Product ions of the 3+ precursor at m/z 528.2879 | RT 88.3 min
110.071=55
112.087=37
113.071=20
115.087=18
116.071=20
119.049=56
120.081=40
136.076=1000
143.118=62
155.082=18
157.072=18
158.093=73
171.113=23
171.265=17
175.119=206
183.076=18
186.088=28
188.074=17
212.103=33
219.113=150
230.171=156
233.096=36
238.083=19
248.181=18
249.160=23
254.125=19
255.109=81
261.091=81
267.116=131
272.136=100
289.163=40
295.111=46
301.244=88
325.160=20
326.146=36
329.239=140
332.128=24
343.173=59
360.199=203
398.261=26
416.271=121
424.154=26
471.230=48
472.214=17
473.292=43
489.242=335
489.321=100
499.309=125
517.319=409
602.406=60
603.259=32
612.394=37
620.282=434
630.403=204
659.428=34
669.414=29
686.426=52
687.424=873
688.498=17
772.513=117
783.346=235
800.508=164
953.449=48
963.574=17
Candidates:
* [TMT6plex]-VSTLGLYMEANR, probability 0.99
Theoretical neutral mass: 1581.8388 Da
Backbone bonds with an ion: 11 of 11
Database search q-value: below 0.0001
Observed mass: 1581.842 Da
Order not fixed by the main ion series: none
Ions assigned:
- imm R-NH3, 112.09
- imm Y, 136.08
- internal LG-CO, 143.12
- y1-NH3, 158.09
- internal LG, 171.11
- y1, 175.12
- internal AN, 186.09
- whole tag, 230.17
- internal ME-CO, 233.10
- internal ME, 261.09
- internal YM-CO, 267.12
- y2-NH3, 272.14
- y2, 289.16
- internal YM, 295.11
- a1, 301.24
- b1, 329.24
- internal MEA, 332.13
- y3-NH3, 343.17
- y3, 360.20
- b2-H2O, 398.26
- b2, 416.27
- internal YME, 424.15
- y4-H2O, 471.23
- y4-NH3, 472.21
- y4, 489.24
- a3, 489.32
- b3-H2O, 499.31
- b3, 517.32
- a4, 602.41
- y5-NH3, 603.26
- b4-H2O, 612.39
- y5, 620.28
- b4, 630.40
- a5, 659.43
- b5-H2O, 669.41
- b5, 687.42
- a6, 772.51
- y6, 783.35
- b6, 800.51
- y8, 953.45
- b7, 963.57

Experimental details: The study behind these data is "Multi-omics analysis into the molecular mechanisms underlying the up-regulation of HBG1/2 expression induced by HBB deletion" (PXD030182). The sample was obtained from Homo sapiens. Recorded for this sample: strain: HUDEP2; material: cells; mixed conditions: wild type and HBB knockout. The proteins underwent trypsin digestion. Run on LTQ Orbitrap, fragmented with HCD.